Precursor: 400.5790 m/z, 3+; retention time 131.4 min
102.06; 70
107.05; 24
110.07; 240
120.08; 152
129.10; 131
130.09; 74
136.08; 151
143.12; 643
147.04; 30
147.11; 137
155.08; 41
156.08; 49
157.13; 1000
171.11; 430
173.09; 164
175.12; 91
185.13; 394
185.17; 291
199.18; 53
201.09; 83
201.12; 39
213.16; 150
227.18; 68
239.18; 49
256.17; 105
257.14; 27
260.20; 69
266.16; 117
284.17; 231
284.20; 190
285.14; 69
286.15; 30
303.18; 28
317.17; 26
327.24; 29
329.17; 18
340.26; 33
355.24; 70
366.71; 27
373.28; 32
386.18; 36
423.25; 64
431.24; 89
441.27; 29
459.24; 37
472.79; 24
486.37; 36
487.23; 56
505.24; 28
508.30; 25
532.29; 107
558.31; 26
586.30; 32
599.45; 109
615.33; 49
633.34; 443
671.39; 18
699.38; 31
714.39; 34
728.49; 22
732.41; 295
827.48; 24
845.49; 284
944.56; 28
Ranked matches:
1. ALAVLVTTFHK (confidence 99%)
Chemical formula: C57H94N14O14; Calculated mass: 1198.7074 Da; Error: +6.5 ppm; Share of listed intensity explained: 81%; Backbone bonds with an ion: 9 of 10; Protein match: Protein S100-A2 (S100A2, P29034); Protein positions: 9-19; Precursor neutral mass: 1198.715 Da; Residues whose order the peaks leave open: A1-L2
Peak annotations: y1 147.11; y2 284.17; y3 431.24; y4 532.29; y5 633.34; y5^2 317.17; y6 732.41; y6^2 366.71; y7 845.49; y7^2 423.25; y8 944.56; y8^2 472.79; y9^2 508.30; b2 185.13; b3 256.17; b4 355.24; y1-H2O 129.10; y1-NH3 130.09; y2-H2O 266.16; y5-H2O 615.33; y6-H2O 714.39; y7-H2O 827.48; a2 157.13; a4 327.24; int AV-CO 143.12; int AV 171.11; int VL-CO 185.17; int VT 201.12; int VL 213.16; int FH-CO 257.14; int LAV 284.20; int FH 285.14; int TFH 386.18; int TTFH 487.23; immonium H 110.07; immonium F 120.08

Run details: Source species: Homo sapiens. The sample: material: cell line; clinical group: cervical cancer; strain: ME180C13. Acquired with HCD fragmentation.